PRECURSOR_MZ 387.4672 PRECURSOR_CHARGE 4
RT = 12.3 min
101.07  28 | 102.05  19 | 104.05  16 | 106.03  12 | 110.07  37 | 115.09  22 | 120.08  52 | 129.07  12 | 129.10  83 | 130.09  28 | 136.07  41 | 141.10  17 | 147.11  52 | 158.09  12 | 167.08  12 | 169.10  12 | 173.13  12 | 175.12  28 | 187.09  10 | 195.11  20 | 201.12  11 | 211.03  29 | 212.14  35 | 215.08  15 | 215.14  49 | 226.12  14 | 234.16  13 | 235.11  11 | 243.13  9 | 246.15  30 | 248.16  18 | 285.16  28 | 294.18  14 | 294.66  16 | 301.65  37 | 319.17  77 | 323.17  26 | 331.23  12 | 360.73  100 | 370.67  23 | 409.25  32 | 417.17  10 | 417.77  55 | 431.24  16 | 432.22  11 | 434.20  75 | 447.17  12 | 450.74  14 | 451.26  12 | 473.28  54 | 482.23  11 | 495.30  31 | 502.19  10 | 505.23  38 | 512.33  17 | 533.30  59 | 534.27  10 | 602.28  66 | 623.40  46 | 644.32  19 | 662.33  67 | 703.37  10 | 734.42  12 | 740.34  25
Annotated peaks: imm(Q) at 101.07; y1-NH3 at 158.09; y1 at 175.12; b2 at 285.16; y6++ at 301.65; y3 at 319.17; int PPQ at 323.17; b6++ at 360.73; b7++ at 409.25; y4-NH3 at 417.17; y4 at 434.20; int KPPQ at 451.26; b8++ at 473.28; b4 at 495.30; y5 at 505.23; y6 at 602.28; b5 at 623.40
Proposed peptides:
1. RQPIKPPQPADGSR (firm, 99%)
Modified residues: none
Chemical formula: C66H111N23O20
Precursor error: +1.4 ppm
Explained intensity: 39%
Cleavages seen: 10 of 13
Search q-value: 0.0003
From protein: PDZ and LIM domain protein 5-like isoform X1 (LOC116308055, A0A6P8J2Q6)
Residues the ladder does not order: R1-Q2, P3-I4, G12-S13

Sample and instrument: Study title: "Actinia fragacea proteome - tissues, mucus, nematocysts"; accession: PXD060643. This sample is of Actinia fragacea origin. Recorded for this sample: extract: SDT buffer protein extract, trypsin digest. Proteolytic enzyme: trypsin. The data come from Q Exactive HF.